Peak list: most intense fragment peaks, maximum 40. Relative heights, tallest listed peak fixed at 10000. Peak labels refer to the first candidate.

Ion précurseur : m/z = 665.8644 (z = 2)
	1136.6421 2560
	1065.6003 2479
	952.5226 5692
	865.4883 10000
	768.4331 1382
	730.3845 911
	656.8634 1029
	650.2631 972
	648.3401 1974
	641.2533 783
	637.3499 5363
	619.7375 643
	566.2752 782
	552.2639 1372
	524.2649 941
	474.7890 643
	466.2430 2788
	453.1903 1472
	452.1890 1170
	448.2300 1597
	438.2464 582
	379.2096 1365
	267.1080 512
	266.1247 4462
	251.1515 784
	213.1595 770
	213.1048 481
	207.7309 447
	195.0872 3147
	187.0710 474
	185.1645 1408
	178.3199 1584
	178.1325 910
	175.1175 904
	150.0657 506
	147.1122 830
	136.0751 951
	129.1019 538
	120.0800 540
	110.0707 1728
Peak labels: 175.12: y1, 768.43: y7, 865.49: y8, 952.52: y9, 1065.60: y10, 1136.64: y11, 637.35: y12(2+), 195.09: b2, 266.12: b3, 379.21: b4, 466.24: b5, 448.23: b5-H2O, 438.25: a5, 656.86: precursor-H2O(2+), 110.07: H immonium
Candidate: GHALSPPPAVTQR (confidence 99%)
Chemical formula: C58H95N19O17
Calculated mass: 1329.7153 Da
Share of listed intensity explained: 67%
Backbone bonds with an ion: 7 of 12
Protein match: Proteophosphoglycan ppg4 (FGENESH: predicted gene_9.214, A0A0K3CK07)
Location: 711-723
Protein's organism: Rhodotorula toruloides
Neutral mass: 1329.714 Da

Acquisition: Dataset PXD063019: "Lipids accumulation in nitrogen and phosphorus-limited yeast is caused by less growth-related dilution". Organisms in this study: Yarrowia lipolytica and Rhodotorula toruloides. Conditions of this sample: strain: IFO0880; material: cells; method: label-free data-dependent acquisition, Orbitrap Fusion Lumos. Digested with trypsin. Fragmentation used: HCD.